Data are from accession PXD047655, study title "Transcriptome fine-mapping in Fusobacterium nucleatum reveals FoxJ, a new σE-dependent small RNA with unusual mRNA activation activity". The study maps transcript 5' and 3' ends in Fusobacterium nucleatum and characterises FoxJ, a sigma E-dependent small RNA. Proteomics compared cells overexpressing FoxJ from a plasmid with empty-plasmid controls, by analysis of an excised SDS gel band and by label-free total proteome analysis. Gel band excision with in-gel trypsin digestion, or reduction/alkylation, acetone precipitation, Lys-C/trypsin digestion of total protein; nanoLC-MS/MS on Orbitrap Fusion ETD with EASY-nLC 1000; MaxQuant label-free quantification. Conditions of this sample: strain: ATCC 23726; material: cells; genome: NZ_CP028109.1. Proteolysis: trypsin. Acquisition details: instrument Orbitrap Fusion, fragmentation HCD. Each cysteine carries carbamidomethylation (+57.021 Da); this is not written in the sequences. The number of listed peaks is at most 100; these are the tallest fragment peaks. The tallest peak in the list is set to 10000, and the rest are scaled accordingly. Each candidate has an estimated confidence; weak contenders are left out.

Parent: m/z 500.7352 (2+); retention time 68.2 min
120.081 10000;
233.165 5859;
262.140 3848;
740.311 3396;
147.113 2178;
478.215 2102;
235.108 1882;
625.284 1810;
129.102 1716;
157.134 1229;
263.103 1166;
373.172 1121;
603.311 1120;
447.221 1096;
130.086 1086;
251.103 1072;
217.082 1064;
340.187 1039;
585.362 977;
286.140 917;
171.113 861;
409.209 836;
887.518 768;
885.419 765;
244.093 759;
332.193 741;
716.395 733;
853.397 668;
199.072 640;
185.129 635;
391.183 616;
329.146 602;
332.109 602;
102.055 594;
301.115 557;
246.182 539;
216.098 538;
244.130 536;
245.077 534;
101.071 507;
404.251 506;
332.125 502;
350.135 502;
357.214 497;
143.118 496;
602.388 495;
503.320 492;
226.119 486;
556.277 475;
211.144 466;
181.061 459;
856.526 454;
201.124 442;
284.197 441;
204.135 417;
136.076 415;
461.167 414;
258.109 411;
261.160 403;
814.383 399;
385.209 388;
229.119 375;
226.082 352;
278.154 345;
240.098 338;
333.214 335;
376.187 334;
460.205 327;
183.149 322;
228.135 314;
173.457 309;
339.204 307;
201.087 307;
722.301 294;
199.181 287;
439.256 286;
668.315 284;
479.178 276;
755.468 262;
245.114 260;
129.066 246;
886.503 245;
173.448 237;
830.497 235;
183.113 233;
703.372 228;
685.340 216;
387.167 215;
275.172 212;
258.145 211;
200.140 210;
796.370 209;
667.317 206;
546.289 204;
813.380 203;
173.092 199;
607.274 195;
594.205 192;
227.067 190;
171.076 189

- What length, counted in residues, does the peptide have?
  Residues: 8.

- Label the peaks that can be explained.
  147.11 is y1 +K; 262.14 is y2 +D; 391.18 is y3 +E; 478.22 is y4 +S; 625.28 is y5 +F; 740.31 is y6 +D; 853.40 is y7 +I; 261.16 is b2 +FI; 376.19 is b3 +D; 129.10 is y1-18; 130.09 is y1-17; 244.13 is y2-18; 245.11 is y2-17; 373.17 is y3-18; 460.21 is y4-18; 607.27 is y5-18; 722.30 is y6-18; 233.17 is a2; 199.07 is internal-SE-18; 201.12 is internal-ID-28; 217.08 is internal-SE; 227.07 is internal-ED-18; 229.12 is internal-ID; 235.11 is internal-FS; 245.08 is internal-ED; 263.10 is internal-DF; 332.11 is internal-SED; 332.13 is internal-DFS-18; 350.14 is internal-DFS; 479.18 is internal-DFSE; 102.06 is imm. E; 120.08 is imm. F

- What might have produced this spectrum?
  FIDFSEDK (confidence 99%)

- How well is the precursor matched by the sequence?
  m/z calculated: 500.7347. Resulting error: +0.9 ppm.

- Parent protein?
  Tyrosine--tRNA ligase (tyrS, Q8RH57), residues 113 to 120.

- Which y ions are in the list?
  y1, y2, y3, y4, y5, y6 and y7.